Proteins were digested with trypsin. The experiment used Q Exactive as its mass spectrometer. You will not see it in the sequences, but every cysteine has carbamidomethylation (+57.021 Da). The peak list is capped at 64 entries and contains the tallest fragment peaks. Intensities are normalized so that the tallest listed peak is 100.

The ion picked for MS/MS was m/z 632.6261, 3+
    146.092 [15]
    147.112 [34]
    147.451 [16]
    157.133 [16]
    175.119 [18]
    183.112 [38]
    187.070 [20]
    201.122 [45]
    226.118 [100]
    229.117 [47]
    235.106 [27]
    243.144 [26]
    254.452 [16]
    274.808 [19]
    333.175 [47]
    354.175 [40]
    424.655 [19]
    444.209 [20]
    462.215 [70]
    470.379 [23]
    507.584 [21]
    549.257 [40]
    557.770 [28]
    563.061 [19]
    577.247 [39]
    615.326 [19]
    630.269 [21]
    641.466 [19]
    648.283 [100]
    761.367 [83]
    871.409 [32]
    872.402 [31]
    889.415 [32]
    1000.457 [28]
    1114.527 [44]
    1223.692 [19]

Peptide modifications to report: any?
No modification to report.

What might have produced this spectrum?
LDFSSMTPQQLADEGEK [99%]

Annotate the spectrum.
y1+ (147.112); int AD (187.070); a2+ (201.122); int PQ (226.118); b2+ (229.117); int FS (235.106); y3+ (333.175); int PQQ (354.175); y4-H2O+ (444.209); y4+ (462.215); y10-NH3++ (549.257); y10++ (557.770); y5+ (577.247); y6-H2O+ (630.269); y6+ (648.283); y7+ (761.367); y8-H2O+ (871.409); y8-NH3+ (872.402); y8+ (889.415); y9-NH3+ (1000.457); y10+ (1114.527)

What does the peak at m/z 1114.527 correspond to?
The ion observed at m/z 1114.527 is y10+. It represents the last 10 residues (PQQLADEGEK), charge 1+.

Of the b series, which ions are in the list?
b2.

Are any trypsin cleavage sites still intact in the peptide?
Missed sites: 0.